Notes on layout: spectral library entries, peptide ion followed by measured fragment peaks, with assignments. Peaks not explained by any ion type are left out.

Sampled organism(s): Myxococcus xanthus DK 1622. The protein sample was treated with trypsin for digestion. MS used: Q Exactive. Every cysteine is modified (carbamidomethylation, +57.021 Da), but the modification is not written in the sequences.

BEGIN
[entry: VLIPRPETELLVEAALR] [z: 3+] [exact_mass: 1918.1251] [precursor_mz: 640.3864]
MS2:
797.452 : 100 <y14^2>,
213.160 : 67 <b2>,
185.165 : 62 <a2>,
853.995 : 51 <y15^2>,
559.320 : 44 <y5>,
658.389 : 44 <y6>,
1035.584 : 31 <b9>,
175.119 : 31 <y1>,
430.277 : 26 <y4>,
1148.666 : 22 <b10>,
771.472 : 20 <y7>,
185.129 : 14 <internal-AL>,
157.134 : 12 <internal-AL-CO>,
199.181 : 12 <internal-LI-CO>,
910.536 : 11 <y16^2>,
227.175 : 11 <internal-LI>,
359.241 : 11 <y3>,
1261.741 : 10 <b11>,
710.350 : 10 <internal-PRPETE>,
229.118 : 8 <internal-VE>,
254.162 : 7 <internal-PR>,
326.244 : 7 <b3>,
884.555 : 6 <y8>,
158.093 : 5 <y1-NH3>,
541.312 : 5 <y5-H2O>
END
Assignment confidence: 0.90